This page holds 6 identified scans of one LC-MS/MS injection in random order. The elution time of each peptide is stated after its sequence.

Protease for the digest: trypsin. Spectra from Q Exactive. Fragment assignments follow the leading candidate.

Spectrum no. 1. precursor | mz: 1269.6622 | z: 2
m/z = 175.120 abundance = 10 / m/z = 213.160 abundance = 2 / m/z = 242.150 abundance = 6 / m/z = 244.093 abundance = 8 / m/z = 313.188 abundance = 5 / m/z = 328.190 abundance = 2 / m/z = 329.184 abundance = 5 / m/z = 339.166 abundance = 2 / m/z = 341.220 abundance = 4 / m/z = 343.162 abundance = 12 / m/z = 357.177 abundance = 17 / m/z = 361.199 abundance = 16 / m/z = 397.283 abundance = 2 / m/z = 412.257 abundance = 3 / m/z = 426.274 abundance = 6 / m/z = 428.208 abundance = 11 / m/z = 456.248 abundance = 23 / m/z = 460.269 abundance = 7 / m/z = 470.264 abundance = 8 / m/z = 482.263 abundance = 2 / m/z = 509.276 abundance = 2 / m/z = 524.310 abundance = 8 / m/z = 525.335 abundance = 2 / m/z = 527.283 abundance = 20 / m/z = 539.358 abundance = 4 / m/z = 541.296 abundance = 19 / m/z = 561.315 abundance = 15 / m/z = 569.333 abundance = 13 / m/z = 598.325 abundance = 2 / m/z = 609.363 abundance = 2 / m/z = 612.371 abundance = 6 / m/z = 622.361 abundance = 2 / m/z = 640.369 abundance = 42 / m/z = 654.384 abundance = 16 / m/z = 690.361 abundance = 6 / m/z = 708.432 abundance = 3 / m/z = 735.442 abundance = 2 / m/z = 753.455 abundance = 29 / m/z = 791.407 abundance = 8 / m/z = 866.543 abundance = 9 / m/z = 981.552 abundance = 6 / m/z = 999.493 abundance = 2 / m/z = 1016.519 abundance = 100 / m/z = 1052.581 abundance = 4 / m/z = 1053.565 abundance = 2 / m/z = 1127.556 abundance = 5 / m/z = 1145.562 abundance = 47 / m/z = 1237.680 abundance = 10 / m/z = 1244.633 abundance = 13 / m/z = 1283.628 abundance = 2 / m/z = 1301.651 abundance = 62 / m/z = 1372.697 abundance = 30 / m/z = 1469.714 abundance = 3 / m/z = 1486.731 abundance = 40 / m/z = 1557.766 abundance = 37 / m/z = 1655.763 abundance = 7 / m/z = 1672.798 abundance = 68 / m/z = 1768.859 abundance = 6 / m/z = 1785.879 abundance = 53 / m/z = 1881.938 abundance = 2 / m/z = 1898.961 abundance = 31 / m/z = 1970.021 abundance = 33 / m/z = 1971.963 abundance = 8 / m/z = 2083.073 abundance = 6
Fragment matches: 175.12 y1 | 361.20 y2 | 460.27 y3 | 561.32 y4 | 690.36 y5 | 791.41 y6 | 1016.52 y8 | 1145.56 y9 | 1244.63 y10 | 1301.65 y11 | 1372.70 y12 | 1486.73 y13 | 1557.77 y14 | 1672.80 y15 | 1785.88 y16 | 1898.96 y17 | 1970.02 y18 | 2083.07 y19 | 213.16 b2 | 328.19 b3 | 456.25 b5 | 569.33 b6 | 640.37 b7 | 753.46 b8 | 866.54 b9 | 981.55 b10 | 1237.68 b13 | 999.49 y8-NH3 | 1127.56 y9-H2O | 1283.63 y11-H2O | 1469.71 y13-NH3 | 1655.76 y15-NH3 | 1768.86 y16-NH3 | 1881.94 y17-NH3 | 622.36 b7-H2O | 735.44 b8-H2O | 612.37 a7 | 242.15 internal-GAI | 244.09 internal-DGA | 313.19 internal-GAIA | 357.18 internal-LDGA
Possible identities:
  VLDGAIALLDANAGVEPQTETVWR	near certain, 99%
Eluted at 122.3 min

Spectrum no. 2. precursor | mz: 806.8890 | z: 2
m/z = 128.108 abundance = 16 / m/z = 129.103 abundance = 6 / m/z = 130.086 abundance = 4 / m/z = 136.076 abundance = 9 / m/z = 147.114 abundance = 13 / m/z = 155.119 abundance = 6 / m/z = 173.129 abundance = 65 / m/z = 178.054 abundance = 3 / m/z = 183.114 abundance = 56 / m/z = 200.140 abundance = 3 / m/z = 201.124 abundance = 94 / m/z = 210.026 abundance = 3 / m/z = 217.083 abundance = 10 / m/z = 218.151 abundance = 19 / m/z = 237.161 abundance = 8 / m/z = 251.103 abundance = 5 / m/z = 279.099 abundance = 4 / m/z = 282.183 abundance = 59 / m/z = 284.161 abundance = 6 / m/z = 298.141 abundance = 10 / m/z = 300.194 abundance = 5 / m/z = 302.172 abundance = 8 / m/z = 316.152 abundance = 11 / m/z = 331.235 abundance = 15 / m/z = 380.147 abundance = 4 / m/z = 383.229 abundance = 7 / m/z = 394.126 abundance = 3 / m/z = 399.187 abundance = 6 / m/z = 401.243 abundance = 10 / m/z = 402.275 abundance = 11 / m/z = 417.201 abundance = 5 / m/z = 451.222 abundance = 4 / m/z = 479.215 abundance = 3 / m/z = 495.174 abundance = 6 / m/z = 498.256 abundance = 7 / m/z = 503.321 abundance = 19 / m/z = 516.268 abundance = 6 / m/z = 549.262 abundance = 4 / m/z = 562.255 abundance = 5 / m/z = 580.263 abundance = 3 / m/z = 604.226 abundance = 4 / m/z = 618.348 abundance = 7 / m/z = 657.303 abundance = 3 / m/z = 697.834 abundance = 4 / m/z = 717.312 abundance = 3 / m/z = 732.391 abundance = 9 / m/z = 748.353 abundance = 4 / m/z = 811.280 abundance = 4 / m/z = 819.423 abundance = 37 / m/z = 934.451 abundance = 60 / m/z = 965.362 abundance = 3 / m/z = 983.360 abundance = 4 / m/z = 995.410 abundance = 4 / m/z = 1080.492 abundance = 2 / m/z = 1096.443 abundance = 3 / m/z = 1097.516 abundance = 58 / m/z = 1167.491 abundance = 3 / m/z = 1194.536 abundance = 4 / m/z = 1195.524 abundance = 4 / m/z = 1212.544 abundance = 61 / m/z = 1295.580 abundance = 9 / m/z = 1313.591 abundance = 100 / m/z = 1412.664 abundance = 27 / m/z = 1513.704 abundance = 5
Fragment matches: 147.11 y1 | 218.15 y2 | 331.24 y3 | 402.28 y4 | 503.32 y5 | 618.35 y6 | 732.39 y7 | 819.42 y8 | 934.45 y9 | 1097.52 y10 | 549.26 y10 2+ | 1212.54 y11 | 1313.59 y12 | 657.30 y12 2+ | 1412.66 y13 | 1513.70 y14 | 201.12 b2 | 300.19 b3 | 401.24 b4 | 516.27 b5 | 129.10 y1-H2O | 130.09 y1-NH3 | 200.14 y2-H2O | 1080.49 y10-NH3 | 1194.54 y11-H2O | 1195.52 y11-NH3 | 1295.58 y12-H2O | 697.83 y13-H2O 2+ | 748.35 y14-H2O 2+ | 183.11 b2-H2O | 282.18 b3-H2O | 383.23 b4-H2O | 498.26 b5-H2O | 173.13 a2 | 217.08 internal-TD | 251.10 internal-DY-CO | 279.10 internal-DY | 284.16 internal-TVT-H2O | 298.14 internal-VTD-H2O | 302.17 internal-TVT | 316.15 internal-VTD | 380.15 internal-TDY | 394.13 internal-DYD | 417.20 internal-TVTD | 479.22 internal-VTDY | 495.17 internal-TDYD | 136.08 imm Y
Possible identities:
  VTVTDYDSNDTALAK	near certain, 99%
Eluted at 70.9 min

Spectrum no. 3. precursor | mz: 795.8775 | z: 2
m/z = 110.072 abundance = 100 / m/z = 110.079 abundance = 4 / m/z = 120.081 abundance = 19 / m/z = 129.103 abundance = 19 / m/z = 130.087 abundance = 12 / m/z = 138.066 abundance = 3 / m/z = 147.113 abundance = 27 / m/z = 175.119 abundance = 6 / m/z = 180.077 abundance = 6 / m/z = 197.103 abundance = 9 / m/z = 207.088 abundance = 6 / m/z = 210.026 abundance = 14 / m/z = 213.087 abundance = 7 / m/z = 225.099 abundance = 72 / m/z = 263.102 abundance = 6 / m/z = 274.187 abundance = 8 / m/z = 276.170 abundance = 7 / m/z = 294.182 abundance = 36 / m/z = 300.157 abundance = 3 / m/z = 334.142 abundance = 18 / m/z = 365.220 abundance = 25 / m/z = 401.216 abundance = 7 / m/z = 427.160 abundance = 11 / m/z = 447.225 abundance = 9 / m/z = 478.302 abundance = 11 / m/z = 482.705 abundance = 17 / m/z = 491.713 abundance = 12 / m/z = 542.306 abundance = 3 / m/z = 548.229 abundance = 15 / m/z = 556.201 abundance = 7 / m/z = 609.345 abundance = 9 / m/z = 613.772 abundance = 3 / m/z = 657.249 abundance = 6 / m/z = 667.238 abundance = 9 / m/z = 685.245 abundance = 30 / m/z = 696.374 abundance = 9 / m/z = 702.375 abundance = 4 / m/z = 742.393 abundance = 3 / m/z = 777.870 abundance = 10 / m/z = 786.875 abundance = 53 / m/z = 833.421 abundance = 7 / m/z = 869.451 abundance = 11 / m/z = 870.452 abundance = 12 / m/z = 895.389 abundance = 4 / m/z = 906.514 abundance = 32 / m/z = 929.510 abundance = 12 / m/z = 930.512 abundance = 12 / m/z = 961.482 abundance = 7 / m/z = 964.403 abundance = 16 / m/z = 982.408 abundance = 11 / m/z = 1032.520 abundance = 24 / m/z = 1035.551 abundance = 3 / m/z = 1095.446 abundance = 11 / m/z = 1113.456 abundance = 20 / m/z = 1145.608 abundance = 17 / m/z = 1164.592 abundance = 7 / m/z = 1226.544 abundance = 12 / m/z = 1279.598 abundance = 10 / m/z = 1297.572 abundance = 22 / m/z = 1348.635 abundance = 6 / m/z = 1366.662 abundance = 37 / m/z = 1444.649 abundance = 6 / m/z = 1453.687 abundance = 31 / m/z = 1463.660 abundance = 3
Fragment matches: 147.11 y1 | 294.18 y2 | 365.22 y3 | 478.30 y4 | 609.35 y5 | 696.37 y6 | 906.51 y8 | 1035.55 y9 | 1164.59 y10 | 1366.66 y12 | 1453.69 y13 | 225.10 b2 | 427.16 b4 | 556.20 b5 | 685.25 b6 | 895.39 b8 | 982.41 b9 | 491.71 b9 2+ | 1113.46 b10 | 1226.54 b11 | 613.77 b11 2+ | 1297.57 b12 | 1444.65 b13 | 129.10 y1-H2O | 130.09 y1-NH3 | 276.17 y2-H2O | 1348.64 y12-H2O | 207.09 b2-H2O | 667.24 b6-H2O | 964.40 b9-H2O | 482.71 b9-H2O 2+ | 1095.45 b10-H2O | 548.23 b10-H2O 2+ | 197.10 a2 | 657.25 a6 | 786.88 prec-H2O 2+ | 542.31 internal-PLSML | 110.07 imm H | 120.08 imm F
Possible identities:
  HSSDEEPLSMLAFK	near certain, 99%
Eluted at 108.5 min

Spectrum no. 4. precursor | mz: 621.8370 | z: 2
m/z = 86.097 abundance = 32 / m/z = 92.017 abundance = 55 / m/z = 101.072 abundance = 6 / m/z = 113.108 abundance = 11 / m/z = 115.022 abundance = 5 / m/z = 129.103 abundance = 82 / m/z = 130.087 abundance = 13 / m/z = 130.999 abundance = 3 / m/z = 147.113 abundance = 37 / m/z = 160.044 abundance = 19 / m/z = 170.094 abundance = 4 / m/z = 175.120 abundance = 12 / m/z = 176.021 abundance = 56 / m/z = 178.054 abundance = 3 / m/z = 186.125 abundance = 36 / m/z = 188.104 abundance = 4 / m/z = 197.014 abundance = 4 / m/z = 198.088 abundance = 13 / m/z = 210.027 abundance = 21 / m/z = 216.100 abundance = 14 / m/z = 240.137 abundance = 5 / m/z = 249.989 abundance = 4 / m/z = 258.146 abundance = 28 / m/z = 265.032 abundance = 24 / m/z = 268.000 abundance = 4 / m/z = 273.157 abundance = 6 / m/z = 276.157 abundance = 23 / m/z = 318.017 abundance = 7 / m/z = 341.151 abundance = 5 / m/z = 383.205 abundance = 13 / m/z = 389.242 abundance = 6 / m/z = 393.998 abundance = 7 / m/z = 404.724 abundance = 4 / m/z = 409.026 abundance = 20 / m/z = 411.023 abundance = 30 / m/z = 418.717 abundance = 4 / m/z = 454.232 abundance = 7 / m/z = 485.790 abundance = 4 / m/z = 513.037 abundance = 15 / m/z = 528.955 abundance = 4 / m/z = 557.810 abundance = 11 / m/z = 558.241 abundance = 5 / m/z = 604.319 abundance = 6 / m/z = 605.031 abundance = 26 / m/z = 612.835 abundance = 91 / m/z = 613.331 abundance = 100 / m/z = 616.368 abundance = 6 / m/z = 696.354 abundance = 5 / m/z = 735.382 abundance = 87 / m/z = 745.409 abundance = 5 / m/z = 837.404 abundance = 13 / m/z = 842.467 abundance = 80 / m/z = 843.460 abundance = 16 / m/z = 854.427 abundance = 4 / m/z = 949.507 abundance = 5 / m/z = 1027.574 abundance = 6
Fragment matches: 147.11 y1 | 276.16 y2 | 389.24 y3 | 616.37 y5 | 745.41 y6 | 842.47 y7 | 485.79 y8 2+ | 1027.57 y9 | 557.81 y10 2+ | 216.10 b2 | 854.43 b8 | 129.10 y1-H2O | 130.09 y1-NH3 | 258.15 y2-H2O | 198.09 b2-H2O | 383.21 b4-H2O | 837.40 b8-NH3 | 418.72 b8-H2O 2+ | 949.51 b9-H2O | 101.07 a1 | 188.10 a2 | 612.84 prec-H2O 2+ | 613.33 prec-NH3 2+ | 186.13 internal-GK | 273.16 internal-SGK | 454.23 internal-PENI | 696.35 internal-PENIIE | 86.10 imm L/I
Possible identities:
  QSGKPENIIEK	near certain, 99%
Eluted at 41.5 min

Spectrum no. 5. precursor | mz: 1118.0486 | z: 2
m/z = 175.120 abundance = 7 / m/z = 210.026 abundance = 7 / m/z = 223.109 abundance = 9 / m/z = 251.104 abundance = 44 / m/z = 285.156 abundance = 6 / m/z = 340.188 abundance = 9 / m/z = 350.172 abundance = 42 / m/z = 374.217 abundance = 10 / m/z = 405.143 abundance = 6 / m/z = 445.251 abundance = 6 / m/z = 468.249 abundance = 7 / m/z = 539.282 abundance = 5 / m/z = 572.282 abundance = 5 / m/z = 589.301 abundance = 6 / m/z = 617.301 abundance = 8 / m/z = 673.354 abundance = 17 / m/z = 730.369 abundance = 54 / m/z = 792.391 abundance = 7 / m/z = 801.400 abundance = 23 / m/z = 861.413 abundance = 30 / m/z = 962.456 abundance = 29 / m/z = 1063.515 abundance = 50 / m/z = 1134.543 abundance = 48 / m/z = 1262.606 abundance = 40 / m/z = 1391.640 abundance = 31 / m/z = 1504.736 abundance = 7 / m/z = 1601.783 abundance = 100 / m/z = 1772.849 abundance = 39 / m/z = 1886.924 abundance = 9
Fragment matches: 175.12 y1 | 374.22 y3 | 445.25 y4 | 673.35 y6 | 730.37 y7 | 861.41 y8 | 962.46 y9 | 1063.52 y10 | 1134.54 y11 | 1262.61 y12 | 1391.64 y13 | 1504.74 y14 | 1601.78 y15 | 801.40 y15 2+ | 1772.85 y17 | 251.10 b2 | 350.17 b3 | 792.39 y15-H2O 2+ | 617.30 b6-NH3 | 223.11 a2 | 285.16 internal-LGN | 340.19 internal-PLE | 468.25 internal-PLEQ | 539.28 internal-PLEQA
Possible identities:
  SYVLGNPLEQATTMGPMAQAR	near certain, 99%
Eluted at 111.1 min

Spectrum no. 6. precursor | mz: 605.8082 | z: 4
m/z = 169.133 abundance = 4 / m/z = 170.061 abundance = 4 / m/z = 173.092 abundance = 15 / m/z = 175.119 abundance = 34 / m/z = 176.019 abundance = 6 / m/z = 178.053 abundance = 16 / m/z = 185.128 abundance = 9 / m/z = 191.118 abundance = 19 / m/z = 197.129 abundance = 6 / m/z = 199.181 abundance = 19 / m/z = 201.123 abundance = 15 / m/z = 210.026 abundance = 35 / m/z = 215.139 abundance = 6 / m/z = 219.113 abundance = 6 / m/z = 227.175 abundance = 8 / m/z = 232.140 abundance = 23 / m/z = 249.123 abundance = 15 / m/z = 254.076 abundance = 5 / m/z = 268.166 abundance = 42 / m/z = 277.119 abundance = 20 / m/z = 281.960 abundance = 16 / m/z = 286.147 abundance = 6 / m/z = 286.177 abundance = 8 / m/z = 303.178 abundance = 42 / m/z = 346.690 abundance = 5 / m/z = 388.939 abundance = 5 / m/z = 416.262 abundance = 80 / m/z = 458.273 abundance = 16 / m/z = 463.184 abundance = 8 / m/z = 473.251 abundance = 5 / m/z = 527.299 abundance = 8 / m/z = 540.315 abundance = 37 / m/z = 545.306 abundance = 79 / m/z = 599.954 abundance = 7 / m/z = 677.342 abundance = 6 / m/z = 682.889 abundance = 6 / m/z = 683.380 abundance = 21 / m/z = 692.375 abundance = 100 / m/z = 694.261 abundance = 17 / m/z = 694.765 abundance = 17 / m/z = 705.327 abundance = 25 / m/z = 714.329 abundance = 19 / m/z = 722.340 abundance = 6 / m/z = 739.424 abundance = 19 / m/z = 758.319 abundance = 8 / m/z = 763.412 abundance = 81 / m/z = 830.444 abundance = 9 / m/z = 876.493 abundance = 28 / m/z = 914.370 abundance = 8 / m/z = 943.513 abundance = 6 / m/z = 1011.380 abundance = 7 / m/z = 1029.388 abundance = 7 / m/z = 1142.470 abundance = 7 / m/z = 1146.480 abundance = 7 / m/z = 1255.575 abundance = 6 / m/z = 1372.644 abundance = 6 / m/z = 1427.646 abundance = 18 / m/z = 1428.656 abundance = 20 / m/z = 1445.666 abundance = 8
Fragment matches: 175.12 y1 | 232.14 y2 | 303.18 y3 | 416.26 y4 | 545.31 y5 | 692.38 y6 | 346.69 y6 2+ | 763.41 y7 | 876.49 y8 | 173.09 b2 | 286.18 b3 | 1445.67 b14 | 527.30 y5-H2O | 268.17 b3-H2O | 1427.65 b14-H2O | 714.33 b14-H2O 2+ | 185.13 internal-LA | 191.12 internal-AF-CO | 197.13 internal-TL-H2O | 199.18 internal-LI-CO | 215.14 internal-TL | 219.11 internal-AF | 227.18 internal-LI | 249.12 internal-FE-CO | 277.12 internal-FE | 1428.66 b14-H2O M+1
Possible identities:
  ATLIDGAYHDVDSSVLAFEIAGR	near certain, 99%
Eluted at 122.4 min